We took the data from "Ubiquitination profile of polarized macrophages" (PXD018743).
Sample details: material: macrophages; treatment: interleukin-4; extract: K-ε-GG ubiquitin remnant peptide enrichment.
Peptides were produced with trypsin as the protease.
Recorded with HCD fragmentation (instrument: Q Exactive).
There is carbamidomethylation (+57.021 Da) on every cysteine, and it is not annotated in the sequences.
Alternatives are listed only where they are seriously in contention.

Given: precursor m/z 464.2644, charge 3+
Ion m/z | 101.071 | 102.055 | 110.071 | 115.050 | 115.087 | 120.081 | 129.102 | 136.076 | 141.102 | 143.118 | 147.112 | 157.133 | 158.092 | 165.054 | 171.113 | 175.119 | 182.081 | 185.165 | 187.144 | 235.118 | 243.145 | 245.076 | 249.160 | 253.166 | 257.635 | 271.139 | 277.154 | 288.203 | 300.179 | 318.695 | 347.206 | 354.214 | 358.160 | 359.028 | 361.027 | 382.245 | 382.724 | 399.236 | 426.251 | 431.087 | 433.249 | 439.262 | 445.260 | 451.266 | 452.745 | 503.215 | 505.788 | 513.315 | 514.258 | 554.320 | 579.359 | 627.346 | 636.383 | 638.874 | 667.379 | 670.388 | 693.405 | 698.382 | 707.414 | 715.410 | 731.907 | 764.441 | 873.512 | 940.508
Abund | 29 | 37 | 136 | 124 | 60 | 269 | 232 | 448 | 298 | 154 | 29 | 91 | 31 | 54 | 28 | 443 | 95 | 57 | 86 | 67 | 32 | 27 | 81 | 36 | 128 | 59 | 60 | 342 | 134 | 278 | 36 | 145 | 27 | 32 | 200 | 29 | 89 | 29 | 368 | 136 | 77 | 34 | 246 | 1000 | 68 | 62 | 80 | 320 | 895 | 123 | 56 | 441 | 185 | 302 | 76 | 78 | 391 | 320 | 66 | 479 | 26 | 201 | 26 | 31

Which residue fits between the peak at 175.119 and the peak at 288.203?
The spacing comes out at 113.084. That corresponds to leucine or isoleucine (L/I), residue mass 113.084.

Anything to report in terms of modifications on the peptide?
Yes, the peptide is modified: a diglycine remnant of ubiquitin on K7.

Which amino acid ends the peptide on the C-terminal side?
That is arginine (R).

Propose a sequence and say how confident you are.
1) IREDIAK[+114.0429]YLR 99%

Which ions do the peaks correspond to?
175.119: y1
288.203: y2
451.266: y3
693.405: y4
347.206: y4++
764.441: y5
382.724: y5++
439.262: y6++
399.236: b3
514.258: b4
257.635: b4++
627.346: b5
698.382: b6
158.092: y1-NH3
253.166: b2-NH3
670.388: a6
245.076: internal-ED
249.160: internal-YL-CO
277.154: internal-YL
358.160: internal-EDI
102.055: Imm-E
136.076: Imm-Y

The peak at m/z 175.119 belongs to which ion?
m/z 175.119 is identified as y1, representing the last residue (R), charge 1+.